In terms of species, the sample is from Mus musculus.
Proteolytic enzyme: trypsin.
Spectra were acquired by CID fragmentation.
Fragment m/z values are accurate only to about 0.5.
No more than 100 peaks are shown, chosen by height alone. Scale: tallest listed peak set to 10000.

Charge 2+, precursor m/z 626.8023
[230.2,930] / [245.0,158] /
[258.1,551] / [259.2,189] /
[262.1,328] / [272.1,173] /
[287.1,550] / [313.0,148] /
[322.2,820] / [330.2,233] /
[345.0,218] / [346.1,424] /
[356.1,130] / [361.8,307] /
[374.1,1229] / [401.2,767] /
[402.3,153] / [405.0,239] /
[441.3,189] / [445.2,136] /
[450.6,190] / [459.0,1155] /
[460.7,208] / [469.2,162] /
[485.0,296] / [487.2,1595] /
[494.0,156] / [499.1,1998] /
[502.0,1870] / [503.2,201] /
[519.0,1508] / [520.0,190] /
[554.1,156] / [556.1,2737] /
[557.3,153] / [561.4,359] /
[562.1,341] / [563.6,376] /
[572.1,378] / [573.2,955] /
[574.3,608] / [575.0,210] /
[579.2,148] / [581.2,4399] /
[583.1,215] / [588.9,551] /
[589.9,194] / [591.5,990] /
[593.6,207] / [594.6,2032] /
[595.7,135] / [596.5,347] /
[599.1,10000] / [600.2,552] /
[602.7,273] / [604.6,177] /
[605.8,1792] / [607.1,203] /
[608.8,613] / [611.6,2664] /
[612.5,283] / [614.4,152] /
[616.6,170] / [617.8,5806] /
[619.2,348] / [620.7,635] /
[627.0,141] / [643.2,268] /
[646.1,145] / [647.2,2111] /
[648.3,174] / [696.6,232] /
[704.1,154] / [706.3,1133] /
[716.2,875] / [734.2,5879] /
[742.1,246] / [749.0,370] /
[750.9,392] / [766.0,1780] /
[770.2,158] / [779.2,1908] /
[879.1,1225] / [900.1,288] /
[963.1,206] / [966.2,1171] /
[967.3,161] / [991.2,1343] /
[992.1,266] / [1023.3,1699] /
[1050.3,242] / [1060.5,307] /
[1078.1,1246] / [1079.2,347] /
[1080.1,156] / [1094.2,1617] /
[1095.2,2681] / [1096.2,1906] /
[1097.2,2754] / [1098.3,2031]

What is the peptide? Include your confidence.
[TMT6plex]-GSIC[Carbamidomethyl]SPC[Carbamidomethyl]SR
How sure: very strong, 99%
Competing matches: n/a

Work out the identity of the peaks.
y2 at 262.1 | b1 at 287.1 | a2 at 346.1 | b2 at 374.1 | a3 at 459.0 | b3 at 487.2 | y4-17 at 502.0 | y4-17 13C at 503.2 | y4 at 519.0 | y4 13C at 520.0 | y5 at 605.8 | p-18^2 at 617.8 | b4 at 647.2 | b4 13C at 648.3 | b5-18 at 716.2 | b5 at 734.2 | y6-17 at 749.0 | y6 at 766.0 | y7 at 879.1 | y8 at 966.2 | y8 13C at 967.3 | b7 at 991.2 | b7 13C at 992.1 | a8 at 1050.3 | b8 at 1078.1 | b8 13C at 1079.2

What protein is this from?
E3 ubiquitin-protein ligase Trim36 (Trim36, Q80WG7), residues 494 to 502.

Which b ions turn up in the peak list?
b1, b2, b3, b4, b5, b7 and b8.

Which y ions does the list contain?
y2, y4, y5, y6, y7 and y8.